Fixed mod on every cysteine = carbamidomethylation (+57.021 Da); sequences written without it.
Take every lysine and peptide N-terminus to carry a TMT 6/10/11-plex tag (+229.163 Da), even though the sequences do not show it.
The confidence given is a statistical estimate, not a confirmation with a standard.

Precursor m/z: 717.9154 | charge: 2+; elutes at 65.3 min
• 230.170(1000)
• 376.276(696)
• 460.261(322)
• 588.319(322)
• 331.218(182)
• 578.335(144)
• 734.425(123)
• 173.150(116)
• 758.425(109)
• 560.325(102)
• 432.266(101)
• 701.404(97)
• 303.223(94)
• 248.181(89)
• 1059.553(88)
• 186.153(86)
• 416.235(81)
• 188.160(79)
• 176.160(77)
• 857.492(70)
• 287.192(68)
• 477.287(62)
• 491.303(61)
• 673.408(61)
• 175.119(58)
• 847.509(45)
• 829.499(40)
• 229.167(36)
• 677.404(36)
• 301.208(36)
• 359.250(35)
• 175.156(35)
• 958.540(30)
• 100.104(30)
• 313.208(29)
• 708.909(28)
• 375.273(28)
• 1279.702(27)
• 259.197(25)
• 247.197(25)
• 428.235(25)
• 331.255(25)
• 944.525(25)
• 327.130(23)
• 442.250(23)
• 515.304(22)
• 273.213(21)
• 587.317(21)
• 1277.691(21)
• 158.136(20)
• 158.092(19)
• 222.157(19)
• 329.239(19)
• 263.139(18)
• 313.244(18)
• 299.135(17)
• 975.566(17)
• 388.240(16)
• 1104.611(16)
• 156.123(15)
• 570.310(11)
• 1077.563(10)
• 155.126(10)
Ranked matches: {"TEQLGVSDK": "99%"}
Elemental formula: C56[13C]8H109N13[15N]2O21
Error: +2.2 ppm
Bonds covered: 8 of 8
Neutral mass: 1433.816 Da
Labelled peaks:
376.276: y_1
491.303: y_2
578.335: y_3
677.404: y_4
734.425: y_5
847.509: y_6
975.566: y_7
1104.611: y_8
331.218: b_1
460.261: b_2
588.319: b_3
701.404: b_4
758.425: b_5
857.492: b_6
944.525: b_7
1059.553: b_8
359.250: y_1-17
829.499: y_6-18
958.540: y_7-17
442.250: b_2-18
570.310: b_3-18
303.223: a_1
432.266: a_2
560.325: a_3
673.408: a_4
708.909: precursor-18^2
230.170: cleaved tag

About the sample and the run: Sample species: Emiliania huxleyi. The enzyme used for digestion was trypsin. The measurements used Q Exactive HF as the mass spectrometer and HCD for fragmentation.